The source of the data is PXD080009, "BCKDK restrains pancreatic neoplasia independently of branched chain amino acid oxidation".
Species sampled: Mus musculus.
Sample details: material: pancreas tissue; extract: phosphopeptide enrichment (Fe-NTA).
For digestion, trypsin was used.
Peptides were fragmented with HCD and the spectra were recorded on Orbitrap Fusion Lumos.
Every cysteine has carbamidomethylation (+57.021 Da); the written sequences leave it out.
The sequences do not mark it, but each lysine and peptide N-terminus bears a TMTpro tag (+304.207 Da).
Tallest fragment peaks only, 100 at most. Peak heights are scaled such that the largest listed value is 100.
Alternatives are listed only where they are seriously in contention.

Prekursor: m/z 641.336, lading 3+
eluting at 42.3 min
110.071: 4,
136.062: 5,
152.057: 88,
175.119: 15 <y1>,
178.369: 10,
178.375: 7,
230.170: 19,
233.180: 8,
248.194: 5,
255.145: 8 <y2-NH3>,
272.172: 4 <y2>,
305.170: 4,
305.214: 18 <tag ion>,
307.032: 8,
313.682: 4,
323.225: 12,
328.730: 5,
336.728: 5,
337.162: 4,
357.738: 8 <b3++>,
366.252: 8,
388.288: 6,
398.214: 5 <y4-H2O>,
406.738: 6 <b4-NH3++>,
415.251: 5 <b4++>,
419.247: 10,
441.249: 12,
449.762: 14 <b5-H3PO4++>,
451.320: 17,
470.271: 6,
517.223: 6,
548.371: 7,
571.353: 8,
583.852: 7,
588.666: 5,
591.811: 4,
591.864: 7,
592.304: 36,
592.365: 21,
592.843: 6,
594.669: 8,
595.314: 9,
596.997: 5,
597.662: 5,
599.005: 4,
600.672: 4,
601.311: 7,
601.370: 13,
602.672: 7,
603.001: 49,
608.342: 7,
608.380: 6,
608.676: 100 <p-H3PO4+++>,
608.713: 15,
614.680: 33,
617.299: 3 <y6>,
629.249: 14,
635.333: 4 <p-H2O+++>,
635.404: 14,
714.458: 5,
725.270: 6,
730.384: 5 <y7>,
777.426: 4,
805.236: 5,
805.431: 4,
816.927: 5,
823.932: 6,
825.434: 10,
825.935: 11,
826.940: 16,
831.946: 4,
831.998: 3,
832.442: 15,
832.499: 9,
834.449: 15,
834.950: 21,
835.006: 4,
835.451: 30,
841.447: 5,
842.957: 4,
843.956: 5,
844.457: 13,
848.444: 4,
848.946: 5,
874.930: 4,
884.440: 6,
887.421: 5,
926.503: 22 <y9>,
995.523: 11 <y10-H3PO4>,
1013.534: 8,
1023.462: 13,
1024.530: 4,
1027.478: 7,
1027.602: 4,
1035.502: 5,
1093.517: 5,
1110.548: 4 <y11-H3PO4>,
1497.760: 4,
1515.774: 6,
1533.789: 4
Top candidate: RPRDS(+79.97)PVLSNSGPR
ID confidence: 0.99
Formula: C71[13C]7H134N25[15N]2O27P; Theoretical neutral mass: 1920.9856 Da; Explained intensity: 22%; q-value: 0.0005; Observed mass: 1920.986 Da; Order not shown by the fragments: R1-R3, P6-V7, S9-G12